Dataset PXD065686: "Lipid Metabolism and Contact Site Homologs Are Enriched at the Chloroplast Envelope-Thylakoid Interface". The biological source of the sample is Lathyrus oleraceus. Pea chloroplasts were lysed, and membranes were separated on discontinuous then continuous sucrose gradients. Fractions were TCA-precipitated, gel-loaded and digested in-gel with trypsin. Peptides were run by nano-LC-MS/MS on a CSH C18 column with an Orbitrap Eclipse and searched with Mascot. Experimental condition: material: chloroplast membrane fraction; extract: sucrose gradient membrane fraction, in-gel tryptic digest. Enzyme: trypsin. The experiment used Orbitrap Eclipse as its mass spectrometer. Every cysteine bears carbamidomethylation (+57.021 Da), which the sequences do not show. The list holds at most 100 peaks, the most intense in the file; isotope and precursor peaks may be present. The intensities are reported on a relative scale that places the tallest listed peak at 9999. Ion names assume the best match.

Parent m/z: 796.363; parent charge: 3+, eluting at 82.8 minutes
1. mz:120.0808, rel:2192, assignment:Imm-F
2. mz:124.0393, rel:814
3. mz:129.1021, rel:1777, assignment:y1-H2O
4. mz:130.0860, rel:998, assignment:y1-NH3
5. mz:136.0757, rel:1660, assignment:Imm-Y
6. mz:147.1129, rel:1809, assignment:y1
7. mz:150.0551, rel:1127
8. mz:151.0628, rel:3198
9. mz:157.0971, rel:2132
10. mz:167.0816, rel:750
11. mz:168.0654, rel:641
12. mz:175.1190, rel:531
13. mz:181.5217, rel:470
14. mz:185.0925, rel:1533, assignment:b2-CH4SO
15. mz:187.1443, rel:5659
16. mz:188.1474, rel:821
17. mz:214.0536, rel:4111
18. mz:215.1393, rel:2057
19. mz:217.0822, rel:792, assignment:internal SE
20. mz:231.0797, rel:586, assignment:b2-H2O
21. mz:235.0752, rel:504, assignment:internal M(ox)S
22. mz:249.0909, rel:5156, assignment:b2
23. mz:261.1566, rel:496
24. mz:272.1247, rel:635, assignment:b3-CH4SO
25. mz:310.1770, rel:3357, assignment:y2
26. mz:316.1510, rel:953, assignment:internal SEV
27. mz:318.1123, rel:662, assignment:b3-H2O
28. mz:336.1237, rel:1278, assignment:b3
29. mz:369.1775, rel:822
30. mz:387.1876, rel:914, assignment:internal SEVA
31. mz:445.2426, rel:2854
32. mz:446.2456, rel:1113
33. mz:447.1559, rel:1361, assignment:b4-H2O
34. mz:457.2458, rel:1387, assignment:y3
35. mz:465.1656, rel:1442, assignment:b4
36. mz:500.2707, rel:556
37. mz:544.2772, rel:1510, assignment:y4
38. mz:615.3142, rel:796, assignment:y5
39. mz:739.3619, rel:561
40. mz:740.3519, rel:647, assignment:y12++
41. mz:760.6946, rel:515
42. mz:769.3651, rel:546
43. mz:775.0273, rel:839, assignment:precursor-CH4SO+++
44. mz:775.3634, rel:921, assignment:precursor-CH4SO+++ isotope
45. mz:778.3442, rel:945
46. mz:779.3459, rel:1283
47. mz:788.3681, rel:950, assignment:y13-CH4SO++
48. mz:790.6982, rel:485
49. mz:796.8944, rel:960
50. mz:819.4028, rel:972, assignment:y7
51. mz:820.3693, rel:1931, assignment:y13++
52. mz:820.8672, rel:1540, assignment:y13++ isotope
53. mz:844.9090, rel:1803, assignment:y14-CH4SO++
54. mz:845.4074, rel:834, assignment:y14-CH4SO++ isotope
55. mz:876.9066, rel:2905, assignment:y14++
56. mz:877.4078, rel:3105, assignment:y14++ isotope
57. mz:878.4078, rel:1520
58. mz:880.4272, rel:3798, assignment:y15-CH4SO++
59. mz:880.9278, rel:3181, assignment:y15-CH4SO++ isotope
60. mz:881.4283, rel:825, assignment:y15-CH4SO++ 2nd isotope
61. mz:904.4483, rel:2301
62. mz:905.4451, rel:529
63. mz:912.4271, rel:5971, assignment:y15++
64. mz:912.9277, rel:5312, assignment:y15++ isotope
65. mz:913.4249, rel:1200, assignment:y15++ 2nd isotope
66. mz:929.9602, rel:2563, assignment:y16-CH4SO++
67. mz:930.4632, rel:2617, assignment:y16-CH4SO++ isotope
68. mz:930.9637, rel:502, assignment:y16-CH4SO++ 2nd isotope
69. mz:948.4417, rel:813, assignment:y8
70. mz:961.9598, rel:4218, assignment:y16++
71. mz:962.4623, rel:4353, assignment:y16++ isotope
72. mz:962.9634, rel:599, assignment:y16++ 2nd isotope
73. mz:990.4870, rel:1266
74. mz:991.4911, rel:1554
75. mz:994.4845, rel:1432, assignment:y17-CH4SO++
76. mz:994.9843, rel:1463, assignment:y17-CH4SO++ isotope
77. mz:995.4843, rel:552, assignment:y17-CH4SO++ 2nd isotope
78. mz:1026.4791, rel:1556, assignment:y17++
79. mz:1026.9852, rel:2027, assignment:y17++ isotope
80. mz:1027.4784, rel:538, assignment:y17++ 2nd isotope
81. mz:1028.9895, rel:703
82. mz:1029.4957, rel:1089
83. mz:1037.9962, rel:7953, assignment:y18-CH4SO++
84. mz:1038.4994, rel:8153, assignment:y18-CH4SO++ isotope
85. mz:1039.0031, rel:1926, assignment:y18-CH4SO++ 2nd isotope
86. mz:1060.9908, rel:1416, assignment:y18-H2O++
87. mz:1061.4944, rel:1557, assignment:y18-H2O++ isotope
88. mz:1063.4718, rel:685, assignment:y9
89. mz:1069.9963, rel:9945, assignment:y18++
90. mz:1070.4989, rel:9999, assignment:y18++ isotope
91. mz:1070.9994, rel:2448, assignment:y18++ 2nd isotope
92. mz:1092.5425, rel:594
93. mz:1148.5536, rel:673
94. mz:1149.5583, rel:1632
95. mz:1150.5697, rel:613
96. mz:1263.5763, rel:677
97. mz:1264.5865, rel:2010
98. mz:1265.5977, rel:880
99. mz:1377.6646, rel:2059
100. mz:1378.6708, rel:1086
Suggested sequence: TM(ox)SEVALCM(ox)LRDEGFASFYK
Certainty: confident, 99%
Modifications: oxidation on M2 and oxidation on M9 | Calculated mass: 2386.0643 Da | Intensity explained: 72% | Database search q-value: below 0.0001 | From protein: Uncharacterized protein (KIW84_034204, A0A9D4Y2V5) | Species: Pisum sativum | Precursor neutral mass: 2386.067 Da | Order taken from the database: T1-M2, M9-R11, G14-F15